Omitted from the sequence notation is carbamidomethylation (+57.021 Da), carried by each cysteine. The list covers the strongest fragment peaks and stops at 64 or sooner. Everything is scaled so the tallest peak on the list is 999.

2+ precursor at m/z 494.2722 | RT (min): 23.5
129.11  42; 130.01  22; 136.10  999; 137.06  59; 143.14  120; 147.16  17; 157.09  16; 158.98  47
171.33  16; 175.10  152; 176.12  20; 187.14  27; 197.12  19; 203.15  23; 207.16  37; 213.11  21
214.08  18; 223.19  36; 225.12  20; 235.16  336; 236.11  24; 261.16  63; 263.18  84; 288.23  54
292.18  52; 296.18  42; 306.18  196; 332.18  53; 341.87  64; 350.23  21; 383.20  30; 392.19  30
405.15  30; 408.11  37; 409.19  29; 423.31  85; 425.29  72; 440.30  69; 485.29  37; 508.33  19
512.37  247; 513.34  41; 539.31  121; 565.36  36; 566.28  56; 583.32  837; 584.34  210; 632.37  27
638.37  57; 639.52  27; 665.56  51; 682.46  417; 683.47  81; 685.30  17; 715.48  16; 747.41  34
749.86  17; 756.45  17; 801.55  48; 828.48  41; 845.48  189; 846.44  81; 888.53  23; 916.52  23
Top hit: AAYVASHLR
Reliability: 0.99
PTMs: none | Elemental formula: C44H70N14O12 | Calculated mass: 986.5298 Da | Error: +0.1 ppm | Share of listed intensity explained: 69% | Cleavages seen: 7 of 8 | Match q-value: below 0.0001 | Residues the ladder does not order: H7-L8
Peak labels: y1 at 175.10; y3 at 425.29; y4 at 512.37; y5 at 583.32; y5++ at 292.18; y6 at 682.46; y7 at 845.48; y7++ at 423.31; y8 at 916.52; b2 at 143.14; b3 at 306.18; b4 at 405.15; y1-H2O at 157.09; y5-H2O at 565.36; y5-NH3 at 566.28; y7-NH3 at 828.48; precursor-H2O++ at 485.29; Imm-Y at 136.10; y4 M+1 at 513.34; y5 M+1 at 584.34; y6 M+1 at 683.47; y7 M+1 at 846.44

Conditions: The biological material was derived from Mycolicibacterium smegmatis. Sample conditions: material: whole cells; medium: Middlebrook 7H9; time: mid-exponential phase (OD600 0.8); genotype: nagA deletion mutant. Digested with trypsin. The spectra were recorded on Orbitrap Fusion. Fragment masses are of low resolution, good to about 0.5 m/z.